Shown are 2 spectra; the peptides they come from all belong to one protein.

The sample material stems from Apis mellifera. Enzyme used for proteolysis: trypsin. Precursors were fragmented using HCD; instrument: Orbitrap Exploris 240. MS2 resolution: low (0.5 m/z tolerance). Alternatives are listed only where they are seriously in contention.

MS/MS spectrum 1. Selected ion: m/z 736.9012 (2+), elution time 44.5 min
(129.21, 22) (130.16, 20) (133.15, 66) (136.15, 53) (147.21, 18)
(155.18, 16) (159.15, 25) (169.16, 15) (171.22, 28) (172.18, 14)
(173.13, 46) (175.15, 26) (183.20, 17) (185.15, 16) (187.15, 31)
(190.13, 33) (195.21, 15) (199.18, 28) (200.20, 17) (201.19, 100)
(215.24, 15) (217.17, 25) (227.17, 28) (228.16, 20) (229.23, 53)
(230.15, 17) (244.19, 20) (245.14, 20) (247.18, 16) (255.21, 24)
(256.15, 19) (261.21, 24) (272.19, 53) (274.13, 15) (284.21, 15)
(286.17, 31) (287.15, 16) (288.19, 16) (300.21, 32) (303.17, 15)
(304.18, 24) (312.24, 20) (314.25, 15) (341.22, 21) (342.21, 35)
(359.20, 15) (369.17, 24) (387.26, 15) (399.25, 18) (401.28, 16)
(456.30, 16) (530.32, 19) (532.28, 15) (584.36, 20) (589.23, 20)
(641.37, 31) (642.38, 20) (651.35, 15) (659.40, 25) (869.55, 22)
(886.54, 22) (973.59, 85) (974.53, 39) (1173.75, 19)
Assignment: LGESISQVEELIR, 99%
Explained peaks: b2 at 171.22 | y1 at 175.15 | a3 at 272.19 | y2 at 288.19 | b3 at 300.21 | a4 at 359.20 | b4-H2O at 369.17 | b4 at 387.26 | y3 at 401.28 | y4 at 530.32 | y5-H2O at 641.37 | y5 at 659.40 | y7-NH3 at 869.55 | y7 at 886.54 | y8 at 973.59 | y8 iso1 at 974.53 | y10 at 1173.75

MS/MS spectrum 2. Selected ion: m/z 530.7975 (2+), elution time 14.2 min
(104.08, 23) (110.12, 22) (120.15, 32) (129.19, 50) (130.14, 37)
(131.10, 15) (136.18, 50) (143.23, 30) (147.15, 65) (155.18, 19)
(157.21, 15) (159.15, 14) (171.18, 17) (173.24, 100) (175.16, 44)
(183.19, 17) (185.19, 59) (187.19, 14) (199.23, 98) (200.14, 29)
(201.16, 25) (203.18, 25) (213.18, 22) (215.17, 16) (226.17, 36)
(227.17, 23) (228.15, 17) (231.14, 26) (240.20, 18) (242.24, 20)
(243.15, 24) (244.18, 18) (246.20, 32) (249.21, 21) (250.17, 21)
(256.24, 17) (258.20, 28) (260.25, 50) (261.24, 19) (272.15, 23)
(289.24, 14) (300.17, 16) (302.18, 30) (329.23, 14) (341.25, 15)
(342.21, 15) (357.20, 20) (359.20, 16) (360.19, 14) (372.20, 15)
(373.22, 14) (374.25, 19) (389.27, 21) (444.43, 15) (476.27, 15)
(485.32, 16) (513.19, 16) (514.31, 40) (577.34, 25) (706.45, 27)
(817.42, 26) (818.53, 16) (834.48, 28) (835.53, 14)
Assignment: LLQETSELK, 99%
Explained peaks: y1-H2O at 129.19 | y1 at 147.15 | a2 at 199.23 | y2-H2O at 242.24 | y2 at 260.25 | y5++ at 289.24 | y3 at 389.27 | y4 at 476.27 | y5 at 577.34 | y6 at 706.45 | y7-NH3 at 817.42 | y7-NH3 iso1 at 818.53 | y7 at 834.48 | y7 iso1 at 835.53

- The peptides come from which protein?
  Spectrin beta chain, non-erythrocytic 5 isoform X1 (LOC413332, A0A7M7GKC3).